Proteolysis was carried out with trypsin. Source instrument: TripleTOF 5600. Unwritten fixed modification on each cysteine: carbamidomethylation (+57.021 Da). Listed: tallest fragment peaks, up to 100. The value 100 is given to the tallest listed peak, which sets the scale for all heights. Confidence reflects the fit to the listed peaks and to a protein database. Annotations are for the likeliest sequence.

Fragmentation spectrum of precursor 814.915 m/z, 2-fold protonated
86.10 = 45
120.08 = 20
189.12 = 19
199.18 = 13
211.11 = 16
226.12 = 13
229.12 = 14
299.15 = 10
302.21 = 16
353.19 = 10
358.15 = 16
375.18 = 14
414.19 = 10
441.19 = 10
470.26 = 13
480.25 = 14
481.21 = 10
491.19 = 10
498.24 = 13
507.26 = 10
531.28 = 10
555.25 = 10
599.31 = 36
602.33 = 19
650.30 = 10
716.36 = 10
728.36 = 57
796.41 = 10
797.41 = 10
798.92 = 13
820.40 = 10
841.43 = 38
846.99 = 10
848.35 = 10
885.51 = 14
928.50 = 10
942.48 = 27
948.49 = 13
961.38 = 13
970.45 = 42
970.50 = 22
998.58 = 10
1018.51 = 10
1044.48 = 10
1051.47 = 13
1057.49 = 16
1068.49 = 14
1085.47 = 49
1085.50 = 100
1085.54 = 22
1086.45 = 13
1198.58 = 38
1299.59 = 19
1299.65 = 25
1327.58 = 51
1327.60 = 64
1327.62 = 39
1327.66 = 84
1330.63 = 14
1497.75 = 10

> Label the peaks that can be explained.
86.10: L/I immonium; 189.12: y2; 302.21: y3; 470.26: b4; 599.31: b5; 728.36: b6; 841.43: b7; 942.48: a8; 970.50: b8; 1068.49: b9-NH3; 1085.50: b9; 1198.58: b10; 1327.62: b11; 1497.75: b13

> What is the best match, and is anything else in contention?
{"RALEEELEDLELGL": "99%"}

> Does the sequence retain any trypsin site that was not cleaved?
The number of missed sites is 1: after R1.

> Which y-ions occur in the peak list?
y2 and y3.

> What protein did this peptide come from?
Partner of Y14 and mago (PYM1, Q9BRP8), residues 191 to 204.

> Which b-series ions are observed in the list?
b4, b5, b6, b7, b8, b9, b10, b11 and b13.